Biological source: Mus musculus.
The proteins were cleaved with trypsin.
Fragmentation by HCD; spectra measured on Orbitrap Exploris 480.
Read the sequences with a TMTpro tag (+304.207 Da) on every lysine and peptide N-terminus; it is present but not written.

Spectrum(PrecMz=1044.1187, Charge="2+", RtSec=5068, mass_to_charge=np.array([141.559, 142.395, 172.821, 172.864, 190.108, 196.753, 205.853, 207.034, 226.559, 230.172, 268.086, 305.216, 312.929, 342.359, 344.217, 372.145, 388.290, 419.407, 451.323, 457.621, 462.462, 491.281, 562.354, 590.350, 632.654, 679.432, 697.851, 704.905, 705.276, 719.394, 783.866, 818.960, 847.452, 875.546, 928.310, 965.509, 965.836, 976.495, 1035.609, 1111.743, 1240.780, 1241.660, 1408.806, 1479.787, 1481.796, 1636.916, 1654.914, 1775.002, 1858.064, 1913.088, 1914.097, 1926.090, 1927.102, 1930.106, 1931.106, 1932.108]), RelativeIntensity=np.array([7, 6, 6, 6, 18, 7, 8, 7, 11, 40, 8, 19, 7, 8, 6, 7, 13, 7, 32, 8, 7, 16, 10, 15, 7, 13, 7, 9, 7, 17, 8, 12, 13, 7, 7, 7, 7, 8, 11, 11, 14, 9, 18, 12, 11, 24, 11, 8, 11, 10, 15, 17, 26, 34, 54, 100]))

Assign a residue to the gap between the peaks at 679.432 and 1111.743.
It works out to 432.311, which fits lysine (K) with a TMTpro tag (residue mass 432.302).

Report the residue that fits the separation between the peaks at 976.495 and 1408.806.
The two peaks differ by 432.311; this matches lysine (K) with a TMTpro tag, residue mass 432.302.

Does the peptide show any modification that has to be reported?
No, none to report.

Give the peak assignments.
y1 at 451.323 | y3 at 679.432 | y4 at 1111.743 | y5 at 1240.780 | b2 at 491.281 | b3 at 590.350 | b4 at 719.394 | b5 at 847.452 | b6 at 976.495 | b7 at 1408.806 | b7^2 at 704.905 | b9 at 1636.916 | b9^2 at 818.960 | a3 at 562.354 | precursor-NH3^2 at 1035.609 | cleaved tag at 305.216

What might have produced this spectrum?
GEVEQEKLDK
Assignment confidence: 0.99

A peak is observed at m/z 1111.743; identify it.
m/z 1111.743 is identified as y4, representing the last 4 residues (KLDK), charge 1+.